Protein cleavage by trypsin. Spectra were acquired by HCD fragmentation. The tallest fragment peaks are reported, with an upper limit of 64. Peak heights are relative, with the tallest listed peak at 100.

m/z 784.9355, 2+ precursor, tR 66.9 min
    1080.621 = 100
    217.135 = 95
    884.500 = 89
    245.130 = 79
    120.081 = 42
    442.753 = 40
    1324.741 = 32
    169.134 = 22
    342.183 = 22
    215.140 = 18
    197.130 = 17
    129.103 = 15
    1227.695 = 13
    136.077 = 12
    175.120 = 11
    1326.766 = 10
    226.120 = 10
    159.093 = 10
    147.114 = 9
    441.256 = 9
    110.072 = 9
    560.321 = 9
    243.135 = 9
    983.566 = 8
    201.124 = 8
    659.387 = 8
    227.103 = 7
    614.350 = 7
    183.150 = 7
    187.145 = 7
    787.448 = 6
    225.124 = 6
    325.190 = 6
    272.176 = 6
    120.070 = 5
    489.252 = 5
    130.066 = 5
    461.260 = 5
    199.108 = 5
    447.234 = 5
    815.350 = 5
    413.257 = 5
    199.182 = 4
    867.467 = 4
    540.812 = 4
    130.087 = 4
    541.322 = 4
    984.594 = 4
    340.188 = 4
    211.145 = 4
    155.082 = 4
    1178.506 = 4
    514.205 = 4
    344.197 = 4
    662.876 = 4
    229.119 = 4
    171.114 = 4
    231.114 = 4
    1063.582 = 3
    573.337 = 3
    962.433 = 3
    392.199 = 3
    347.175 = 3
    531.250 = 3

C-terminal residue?
Arginine, i.e. R.

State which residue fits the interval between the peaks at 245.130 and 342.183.
Subtraction gives 97.053, which matches the residue mass of proline (P) (97.053).

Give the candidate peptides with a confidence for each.
1. PFPFPVPQVISANR, 99%

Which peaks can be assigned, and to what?
y10 1080.621
a2 217.135
y8 884.500
b2 245.130
imm F 120.081
y8^2 442.753
y12 1324.741
internal PV-CO 169.134
b3 342.183
internal PV 197.130
y11 1227.695
y1 175.120
internal PQ 226.120
y5 560.321
y9 983.566
internal IS 201.124
y6 659.387
y11^2 614.350
y7 787.448
internal VPQ 325.190
b4 489.252
a4 461.260
y4 447.234
y8-NH3 867.467
y10^2 540.812
internal FPV 344.197
y12^2 662.876
internal FPF 392.199

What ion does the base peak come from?
The ion at m/z 1080.621 is y10, corresponding to the last 10 residues (PVPQVISANR), charge 1+.